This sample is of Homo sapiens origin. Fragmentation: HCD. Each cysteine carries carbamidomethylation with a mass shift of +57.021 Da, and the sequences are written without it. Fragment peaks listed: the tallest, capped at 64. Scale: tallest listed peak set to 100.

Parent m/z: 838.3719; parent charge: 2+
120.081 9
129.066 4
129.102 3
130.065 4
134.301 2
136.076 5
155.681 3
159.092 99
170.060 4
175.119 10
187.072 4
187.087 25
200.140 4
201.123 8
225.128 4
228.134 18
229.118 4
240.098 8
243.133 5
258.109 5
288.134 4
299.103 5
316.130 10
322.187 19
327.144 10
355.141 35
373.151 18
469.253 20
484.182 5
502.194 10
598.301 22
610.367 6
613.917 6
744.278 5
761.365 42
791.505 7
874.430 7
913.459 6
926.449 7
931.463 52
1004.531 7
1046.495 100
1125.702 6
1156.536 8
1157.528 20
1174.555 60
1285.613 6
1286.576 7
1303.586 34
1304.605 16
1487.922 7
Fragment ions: 175.12 y1 +R, 322.19 y2 +F, 469.25 y3 +F, 598.30 y4 +E, 761.37 y5 +Y, 874.43 y6 +L, 931.46 y7 +G, 1046.50 y8 +N[+0.9840], 1174.56 y9 +Q, 1303.59 y10 +E, 187.07 b2 +EG, 373.15 b3 +W, 502.19 b4 +E, 913.46 y7-H2O, 1156.54 y9-H2O, 1157.53 y9-NH3, 1286.58 y10-NH3, 355.14 b3-H2O, 484.18 b4-H2O, 240.10 EQ-H2O internal, 258.11 EQ internal, 288.13 WE-CO internal, 316.13 WE internal, 120.08 Imm-F, 136.08 Imm-Y, 159.09 Imm-W
Interpretation: EGWEQN[+0.9840]GLYEFFR
Certainty: firm
Modified residues: deamidation on N6
Elemental formula: C78H102N18O24
Matched intensity: 78%
Bonds covered: 11 of 12
Protein match: Calcium homeostasis endoplasmic reticulum protein (CHERP, Q8IWX8)
Protein positions: 706-718
Taxon: Homo sapiens
Order taken from the database: E1-G2